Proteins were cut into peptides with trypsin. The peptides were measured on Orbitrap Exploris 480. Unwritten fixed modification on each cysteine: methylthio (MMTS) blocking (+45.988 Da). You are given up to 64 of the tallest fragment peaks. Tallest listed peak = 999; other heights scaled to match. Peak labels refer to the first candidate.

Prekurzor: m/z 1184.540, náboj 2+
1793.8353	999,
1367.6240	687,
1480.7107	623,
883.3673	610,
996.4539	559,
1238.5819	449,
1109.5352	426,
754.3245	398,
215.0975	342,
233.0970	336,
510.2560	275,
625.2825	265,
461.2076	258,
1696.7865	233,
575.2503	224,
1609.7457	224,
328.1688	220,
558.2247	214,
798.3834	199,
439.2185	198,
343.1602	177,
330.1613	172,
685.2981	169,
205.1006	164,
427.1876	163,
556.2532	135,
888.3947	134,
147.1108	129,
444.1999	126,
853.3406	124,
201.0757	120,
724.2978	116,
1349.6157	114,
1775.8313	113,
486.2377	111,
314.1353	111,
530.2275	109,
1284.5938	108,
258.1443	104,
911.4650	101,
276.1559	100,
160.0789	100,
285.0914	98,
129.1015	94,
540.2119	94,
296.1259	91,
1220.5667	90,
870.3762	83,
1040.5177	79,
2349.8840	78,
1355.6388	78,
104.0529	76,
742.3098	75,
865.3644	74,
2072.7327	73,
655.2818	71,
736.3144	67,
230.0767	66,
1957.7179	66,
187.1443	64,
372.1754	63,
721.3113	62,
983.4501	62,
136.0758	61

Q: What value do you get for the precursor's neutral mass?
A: Take the m/z, subtract 1.00728, multiply what remains by 2, and you get 2367.065 Da.

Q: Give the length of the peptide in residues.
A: Length: 20 residues.

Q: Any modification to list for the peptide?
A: Modifications to report: none.

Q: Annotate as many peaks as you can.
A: y1 (147.11); y2 (276.16); y3 (439.22); y4 (510.26); y5 (625.28); y6 (754.32); y7 (883.37); y8 (996.45); y9 (1109.54); y10 (1238.58); y11 (1367.62); y12 (1480.71); y13 (1609.75); y14 (1696.79); y15 (1793.84); b2 (233.10); b4 (461.21); b5 (575.25); y1-H2O (129.10); y2-H2O (258.14); y6-H2O (736.31); y7-H2O (865.36); y10-H2O (1220.57); y11-H2O (1349.62); y15-H2O (1775.83); b3-H2O (328.17); b5-NH3 (558.22); b6-NH3 (655.28); b7-NH3 (742.31); b8-H2O (870.38); b9-H2O (983.45); a2 (205.10); int(DN) (230.08); int(PSE-H2O) (296.13); int(PSE) (314.14); int(LDN) (343.16); int(ELE) (372.18); immonium M (104.05); immonium Y (136.08)

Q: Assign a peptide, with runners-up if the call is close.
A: MTLDNPSELEELLEEDAYEK
Posterior probability: 99%
Other possibilities: nothing close

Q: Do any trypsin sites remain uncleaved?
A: Missed cleavages: none.

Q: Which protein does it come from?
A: Glycine cleavage system H protein (EOD39_3094, A0A444TWL0, Acipenser ruthenus), residues 148 to 167; the same sequence is also encoded elsewhere (other genes: 1).

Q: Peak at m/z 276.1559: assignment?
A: The ion y2 accounts for m/z 276.1559: the last 2 residues (EK), charge 1+.